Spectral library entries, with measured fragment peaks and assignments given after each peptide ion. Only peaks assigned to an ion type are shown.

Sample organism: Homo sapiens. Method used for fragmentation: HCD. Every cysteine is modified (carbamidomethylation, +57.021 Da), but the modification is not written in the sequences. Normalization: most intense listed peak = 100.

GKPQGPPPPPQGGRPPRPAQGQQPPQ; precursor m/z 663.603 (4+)
101.071	12	Q immonium
127.087	17	int. GP-CO
147.076	10	y1
155.082	17	int. GP
186.124	18	b2
195.113	10	int. PP
226.119	35	b5-NH3++
244.129	56	y2
274.645	9	b6-NH3++
283.140	13	int. PQG
283.177	8	b3
323.171	27	b7-NH3++
331.685	26	b7++
341.182	100	y3
371.699	20	b8-NH3++
380.209	13	b8++
468.257	7	b5
728.387	23	b22+++
771.077	26	b23+++
785.912	7	y15++
849.944	8	y16++
889.956	7	y17-NH3++
898.470	80	y17++
946.995	30	y18++
Chance of being right: 0.99

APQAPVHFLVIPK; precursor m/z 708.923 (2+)
110.072	4	H immonium
129.103	15	y1-H2O
130.087	3	y1-NH3
141.102	12	a2
147.113	16	y1
169.097	8	b2
200.103	2	int. QA
226.120	14	int. PQ
226.155	17	y2-H2O
244.166	100	y2
279.146	8	b3-H2O
297.156	23	b3
340.198	4	a4
357.251	8	y3
368.193	21	b4
481.257	5	int. PVHF
497.288	2	int. VHFL
569.402	2	y5
594.338	7	int. PVHFL
693.410	14	int. PVHFLV
701.371	5	b7
716.475	2	y6
848.445	4	b8
853.531	2	y7
961.527	8	b9
1049.653	25	y9
1060.598	24	b10
1120.696	8	y10
1173.680	30	b11
1231.715	2	y11-NH3
1248.752	4	y11
Chance of being right: 0.99

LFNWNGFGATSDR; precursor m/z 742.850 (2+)
120.081	53	F immonium
158.093	5	y1-NH3
159.092	10	W immonium
175.119	42	y1
233.165	50	a2
261.160	26	b2
262.118	9	int. FN
273.134	24	int. NW-CO
290.147	5	y2
301.128	8	int. NW
347.206	5	a3
375.203	29	b3
377.178	8	y3
478.225	24	y4
549.263	12	y5
606.286	62	y6
753.355	30	y7
810.373	100	y8
907.398	19	y9-NH3
924.413	89	y9
1110.506	46	y10
1224.543	38	y11
Chance of being right: 0.99

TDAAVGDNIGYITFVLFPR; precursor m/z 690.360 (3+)
120.081	32	F immonium
136.075	46	Y immonium
175.119	15	y1
189.087	7	a2
217.081	27	b2
221.128	13	int. TF-CO
249.123	11	int. TF
255.144	14	y2-NH3
272.171	28	y2
287.098	7	int. GDN
288.118	37	b3
331.160	6	a4
341.144	6	b4-H2O
359.155	39	b4
402.213	6	y3-NH3
419.239	69	y3
430.228	6	a5
458.222	21	b5
532.323	74	y4
631.391	69	y5
744.312	11	b8
778.458	64	y6
857.395	12	b9
879.508	100	y7
896.408	7	b10-H2O
897.399	11	b10-NH3
914.418	15	b10
992.591	32	y8
1060.461	7	b11-NH3
1077.480	13	b11
1155.659	11	y9
1212.676	41	y10
1273.604	7	b13-H2O
Chance of being right: 0.99